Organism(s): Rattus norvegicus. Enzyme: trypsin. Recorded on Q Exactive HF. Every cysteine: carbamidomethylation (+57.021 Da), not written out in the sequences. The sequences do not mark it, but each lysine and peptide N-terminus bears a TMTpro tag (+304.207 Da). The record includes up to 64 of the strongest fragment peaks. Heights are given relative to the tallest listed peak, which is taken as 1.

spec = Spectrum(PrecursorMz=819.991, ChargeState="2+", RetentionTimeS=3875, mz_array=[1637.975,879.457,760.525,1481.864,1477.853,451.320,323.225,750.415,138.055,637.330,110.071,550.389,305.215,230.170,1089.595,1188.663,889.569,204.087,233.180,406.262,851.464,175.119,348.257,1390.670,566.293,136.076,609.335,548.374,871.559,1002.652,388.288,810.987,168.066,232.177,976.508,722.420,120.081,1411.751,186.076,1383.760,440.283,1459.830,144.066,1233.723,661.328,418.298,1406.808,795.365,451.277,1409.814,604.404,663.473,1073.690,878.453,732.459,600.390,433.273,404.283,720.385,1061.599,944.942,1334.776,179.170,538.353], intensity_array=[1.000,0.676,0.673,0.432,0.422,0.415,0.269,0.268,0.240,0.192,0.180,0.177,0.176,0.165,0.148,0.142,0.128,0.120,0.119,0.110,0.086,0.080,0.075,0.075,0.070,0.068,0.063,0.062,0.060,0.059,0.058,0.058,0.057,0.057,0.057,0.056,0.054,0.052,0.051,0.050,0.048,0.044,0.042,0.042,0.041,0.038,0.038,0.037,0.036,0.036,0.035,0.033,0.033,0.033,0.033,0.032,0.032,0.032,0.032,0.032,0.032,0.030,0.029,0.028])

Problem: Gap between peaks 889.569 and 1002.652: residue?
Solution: The two peaks differ by 113.083; this matches leucine or isoleucine (L/I), residue mass 113.084.

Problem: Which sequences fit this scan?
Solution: TCALEPIVK
ID confidence: near certain

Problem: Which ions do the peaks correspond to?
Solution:
m/z 305.215: tag ion
m/z 406.262: b1
m/z 451.320: y1
m/z 550.389: y2
m/z 566.293: b2
m/z 609.335: a3
m/z 637.330: b3
m/z 663.473: y3
m/z 722.420: a4
m/z 750.415: b4
m/z 760.525: y4
m/z 810.987: precursor-H2O^2+
m/z 851.464: a5
m/z 871.559: y5-H2O
m/z 879.457: b5
m/z 889.569: y5
m/z 976.508: b6
m/z 1002.652: y6
m/z 1061.599: a7
m/z 1073.690: y7
m/z 1089.595: b7
m/z 1188.663: b8
m/z 1233.723: y8

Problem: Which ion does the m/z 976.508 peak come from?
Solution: That peak, m/z 976.508, is b6: the first 6 residues (TCALEP), charge 1+.

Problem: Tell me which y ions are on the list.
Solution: y1, y2, y3, y4, y5, y6, y7 and y8.

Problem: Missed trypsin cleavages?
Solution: None.

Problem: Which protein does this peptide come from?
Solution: NPR2-like, GATOR1 complex subunit (Nprl2, A0A8I5Y165), residues 95 to 103.